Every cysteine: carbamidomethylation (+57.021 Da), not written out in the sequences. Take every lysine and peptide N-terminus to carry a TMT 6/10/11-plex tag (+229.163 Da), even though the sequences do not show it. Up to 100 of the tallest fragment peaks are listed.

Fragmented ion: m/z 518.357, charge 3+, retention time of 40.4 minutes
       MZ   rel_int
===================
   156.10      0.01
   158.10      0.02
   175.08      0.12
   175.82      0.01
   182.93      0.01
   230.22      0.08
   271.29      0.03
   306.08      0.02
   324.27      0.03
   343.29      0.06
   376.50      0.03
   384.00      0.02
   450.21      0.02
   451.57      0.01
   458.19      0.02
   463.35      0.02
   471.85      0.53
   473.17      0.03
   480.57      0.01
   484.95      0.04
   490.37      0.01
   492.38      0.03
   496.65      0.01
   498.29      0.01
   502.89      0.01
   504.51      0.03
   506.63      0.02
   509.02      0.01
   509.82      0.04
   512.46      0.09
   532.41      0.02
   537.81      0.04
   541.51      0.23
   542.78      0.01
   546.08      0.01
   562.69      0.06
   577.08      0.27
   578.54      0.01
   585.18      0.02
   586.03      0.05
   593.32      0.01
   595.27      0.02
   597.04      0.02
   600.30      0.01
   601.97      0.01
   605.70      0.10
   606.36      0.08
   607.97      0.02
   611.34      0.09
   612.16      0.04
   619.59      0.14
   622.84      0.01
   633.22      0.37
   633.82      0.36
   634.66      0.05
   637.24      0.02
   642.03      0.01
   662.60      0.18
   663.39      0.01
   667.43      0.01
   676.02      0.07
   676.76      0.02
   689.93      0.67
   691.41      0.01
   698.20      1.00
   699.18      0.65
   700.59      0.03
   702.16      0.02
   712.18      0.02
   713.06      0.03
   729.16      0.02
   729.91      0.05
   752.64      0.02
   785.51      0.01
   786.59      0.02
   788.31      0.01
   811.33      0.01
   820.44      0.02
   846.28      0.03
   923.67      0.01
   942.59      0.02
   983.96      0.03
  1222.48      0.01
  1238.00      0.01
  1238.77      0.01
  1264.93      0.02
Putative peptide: LELKPLLLR (0.99)
Modifications: only the fixed ones; Formula: C68[13C]8H135N15[15N]2O16; Calculated mass: 1552.0482 Da; Matched intensity: 41%; Cleavages seen: 7 of 8; Taxon: Homo sapiens; Neutral mass: 1552.049 Da; Residues the ladder does not order: P5-L6
Annotation:
* 158.10 = y1-NH3
* 175.08 = y1
* 343.29 = b1
* 471.85 = b4²⁺
* 484.95 = y6²⁺
* 512.46 = prec-H2O³⁺
* 541.51 = y7²⁺
* 577.08 = b6²⁺
* 597.04 = y8-H2O²⁺
* 605.70 = y8²⁺
* 611.34 = y5
* 612.16 = y5 iso1
* 633.22 = b7²⁺
* 689.93 = b8²⁺

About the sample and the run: Sample origin: Homo sapiens. Experimental condition: material: cell line lysate. For digestion, trypsin was used. Setup: Orbitrap Fusion, CID. Fragment m/z values are accurate only to about 0.5.